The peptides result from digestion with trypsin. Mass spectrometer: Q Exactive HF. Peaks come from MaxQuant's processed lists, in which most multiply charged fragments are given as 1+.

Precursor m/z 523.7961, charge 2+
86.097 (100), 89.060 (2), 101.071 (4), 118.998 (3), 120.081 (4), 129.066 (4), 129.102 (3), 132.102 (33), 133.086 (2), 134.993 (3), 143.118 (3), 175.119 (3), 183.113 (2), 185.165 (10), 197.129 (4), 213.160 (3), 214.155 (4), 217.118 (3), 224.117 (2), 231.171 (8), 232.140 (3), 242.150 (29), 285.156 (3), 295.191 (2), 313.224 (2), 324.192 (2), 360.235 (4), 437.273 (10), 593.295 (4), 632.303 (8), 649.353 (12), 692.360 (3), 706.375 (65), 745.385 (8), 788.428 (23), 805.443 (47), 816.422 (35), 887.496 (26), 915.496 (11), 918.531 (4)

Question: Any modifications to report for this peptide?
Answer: The answer is no.

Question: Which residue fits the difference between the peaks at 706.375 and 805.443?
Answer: A gap of 99.068 fits valine (V), residue mass 99.068.

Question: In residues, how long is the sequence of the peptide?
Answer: The peptide is 9 residues long.

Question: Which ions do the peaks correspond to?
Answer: [(86.097, "immonium L/I"), (101.071, "a1"), (175.119, "y1"), (185.165, "IV-28 internal"), (213.160, "IV internal"), (214.155, "a2"), (242.150, "b2"), (313.224, "a3"), (324.192, "b3-17"), (706.375, "y6"), (805.443, "y7"), (918.531, "y8")]

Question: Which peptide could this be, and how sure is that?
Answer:
- QIVCILVCR (strong, 90%)

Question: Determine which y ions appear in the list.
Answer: y1, y6, y7 and y8.

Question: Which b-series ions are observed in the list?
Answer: b2.

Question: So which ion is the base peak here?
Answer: The annotation at m/z 86.097 is immonium L/I, which stands for the immonium ion of leucine or isoleucine.

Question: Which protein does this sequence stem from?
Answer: Protein SOK1 (SOK1, P40317, Saccharomyces cerevisiae), residues 656 to 664.